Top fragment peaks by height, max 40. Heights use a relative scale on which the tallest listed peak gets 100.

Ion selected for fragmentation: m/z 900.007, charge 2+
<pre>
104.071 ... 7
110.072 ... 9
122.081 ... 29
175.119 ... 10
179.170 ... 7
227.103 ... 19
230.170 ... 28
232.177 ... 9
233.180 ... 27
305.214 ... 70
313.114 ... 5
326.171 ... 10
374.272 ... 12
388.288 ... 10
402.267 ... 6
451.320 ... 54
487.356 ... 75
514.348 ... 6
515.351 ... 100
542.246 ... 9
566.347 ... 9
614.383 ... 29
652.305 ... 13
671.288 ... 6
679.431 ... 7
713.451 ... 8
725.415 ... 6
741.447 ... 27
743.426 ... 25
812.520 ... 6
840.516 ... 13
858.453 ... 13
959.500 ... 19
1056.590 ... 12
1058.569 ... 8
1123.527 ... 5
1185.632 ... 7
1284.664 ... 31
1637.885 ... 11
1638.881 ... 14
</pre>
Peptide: (tmtpro)-PLPEVTDEYK(tmtpro)
Match probability: 0.99
Other possibilities: none in contention
Modifications: a TMTpro tag on the N-terminus and a TMTpro tag on K10
Calculated monoisotopic mass: 1798.0010 Da
Intensity explained: 73%
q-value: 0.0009
Precursor neutral mass: 1797.999 Da
Fragment ions: PE internal (227.103), tag ion (305.214), PEV internal (326.171), a1+ (374.272), b1+ (402.267), y1+ (451.320), a2+ (487.356), b2+ (515.351), PEVTD internal (542.246), y2+ (614.383), PEVTDE internal (671.288), a4+ (713.451), y3-H2O+ (725.415), b4+ (741.447), y3+ (743.426), a5+ (812.520), b5+ (840.516), y4+ (858.453), y5+ (959.500), b7+ (1056.590), y6+ (1058.569), b8+ (1185.632), y8+ (1284.664)

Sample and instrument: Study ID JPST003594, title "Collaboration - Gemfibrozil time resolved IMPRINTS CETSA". The sample under study is from Homo sapiens. Sample conditions: strain: PC3; fraction: 8. The digest was prepared with trypsin. The fragmentation method was HCD, and the measurements were made on Q Exactive.